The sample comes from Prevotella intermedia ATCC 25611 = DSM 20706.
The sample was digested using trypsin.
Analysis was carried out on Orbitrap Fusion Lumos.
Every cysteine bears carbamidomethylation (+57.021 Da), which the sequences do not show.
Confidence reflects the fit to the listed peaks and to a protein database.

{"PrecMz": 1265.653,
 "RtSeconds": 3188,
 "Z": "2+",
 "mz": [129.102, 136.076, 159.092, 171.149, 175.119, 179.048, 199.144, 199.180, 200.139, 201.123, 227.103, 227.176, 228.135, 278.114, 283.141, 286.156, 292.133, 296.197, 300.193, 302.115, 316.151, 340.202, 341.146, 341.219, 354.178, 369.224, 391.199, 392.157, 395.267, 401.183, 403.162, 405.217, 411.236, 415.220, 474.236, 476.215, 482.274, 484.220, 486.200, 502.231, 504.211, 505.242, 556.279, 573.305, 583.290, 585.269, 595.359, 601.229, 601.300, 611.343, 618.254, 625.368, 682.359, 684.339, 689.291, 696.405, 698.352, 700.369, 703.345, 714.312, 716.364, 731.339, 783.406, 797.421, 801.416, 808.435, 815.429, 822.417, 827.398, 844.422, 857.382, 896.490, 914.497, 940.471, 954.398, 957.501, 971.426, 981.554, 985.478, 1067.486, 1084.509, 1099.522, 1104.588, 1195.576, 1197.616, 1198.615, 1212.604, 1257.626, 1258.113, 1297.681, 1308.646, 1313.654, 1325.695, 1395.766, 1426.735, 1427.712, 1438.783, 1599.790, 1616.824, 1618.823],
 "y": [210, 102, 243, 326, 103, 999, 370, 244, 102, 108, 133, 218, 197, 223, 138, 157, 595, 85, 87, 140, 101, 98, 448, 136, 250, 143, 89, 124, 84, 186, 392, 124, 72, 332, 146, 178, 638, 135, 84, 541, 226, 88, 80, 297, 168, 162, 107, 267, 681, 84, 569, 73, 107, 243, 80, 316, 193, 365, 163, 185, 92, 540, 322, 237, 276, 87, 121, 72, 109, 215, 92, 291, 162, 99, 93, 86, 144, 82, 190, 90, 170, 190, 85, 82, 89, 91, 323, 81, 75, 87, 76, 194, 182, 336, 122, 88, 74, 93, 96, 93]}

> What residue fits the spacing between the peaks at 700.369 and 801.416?
Subtraction gives 101.047, which matches the residue mass of threonine (T) (101.048).

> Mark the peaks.
y1 179.048 | y2 292.133 | y3 405.217 | y14 1616.824 | b2 199.144 | b3 300.193 | b4 415.220 | b5 601.300 | b6 700.369 | b7 801.416 | b8 914.497 | b13 1395.766 | y14-17 1599.790 | b5-18 583.290 | b6-18 682.359 | b7-18 783.406 | b8-18 896.490 | a2 171.149 | a5 573.305 | internal-PNA 283.141 | internal-VTD 316.151 | internal-PEN 341.146 | internal-NIL 341.219 | internal-PNAA 354.178 | internal-YNI 391.199 | internal-NYN 392.157 | internal-DWV 401.183 | internal-TDW 403.162 | internal-KPNA 411.236 | internal-VTDW 502.231 | internal-PENY 504.211 | internal-NYNI 505.242 | internal-PENYN 618.254 | internal-PENYNI 731.339 | imm(Y) 136.076 | imm(W) 159.092

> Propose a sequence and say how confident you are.
1. VVTDWVTIKPNAAPENYNILIC (prob. 99%)

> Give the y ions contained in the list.
y1, y2, y3 and y14.

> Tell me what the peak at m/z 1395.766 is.
The peak at m/z 1395.766 is the ion b13, which here means the first 13 residues (VVTDWVTIKPNAA), charge 1+.

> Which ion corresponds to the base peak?
That's y1 at m/z 179.048, in other words the last residue (C), charge 1+.

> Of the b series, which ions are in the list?
b2, b3, b4, b5, b6, b7, b8 and b13.